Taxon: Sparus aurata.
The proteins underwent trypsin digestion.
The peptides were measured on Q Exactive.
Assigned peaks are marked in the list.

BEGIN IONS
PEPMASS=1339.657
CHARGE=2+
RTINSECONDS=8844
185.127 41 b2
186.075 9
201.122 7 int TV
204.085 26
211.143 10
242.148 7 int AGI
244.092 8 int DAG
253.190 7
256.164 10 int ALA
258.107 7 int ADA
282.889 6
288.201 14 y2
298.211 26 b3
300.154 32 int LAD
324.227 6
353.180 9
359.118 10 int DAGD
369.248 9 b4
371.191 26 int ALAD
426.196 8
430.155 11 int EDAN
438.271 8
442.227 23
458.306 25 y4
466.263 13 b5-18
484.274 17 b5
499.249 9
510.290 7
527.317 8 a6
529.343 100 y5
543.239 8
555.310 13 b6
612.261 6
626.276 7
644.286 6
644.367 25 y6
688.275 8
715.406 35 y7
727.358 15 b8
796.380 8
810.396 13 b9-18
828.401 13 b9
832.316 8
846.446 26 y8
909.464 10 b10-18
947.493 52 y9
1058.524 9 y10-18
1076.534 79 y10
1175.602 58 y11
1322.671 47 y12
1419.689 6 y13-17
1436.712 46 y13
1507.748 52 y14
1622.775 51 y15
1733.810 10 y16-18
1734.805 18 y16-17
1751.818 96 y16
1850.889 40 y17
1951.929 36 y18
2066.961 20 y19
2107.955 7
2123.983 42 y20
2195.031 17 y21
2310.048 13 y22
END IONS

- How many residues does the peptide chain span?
  26 residues.

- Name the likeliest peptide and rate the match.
  1) LALADAGDTVEDANFVETMADAGILR - 99%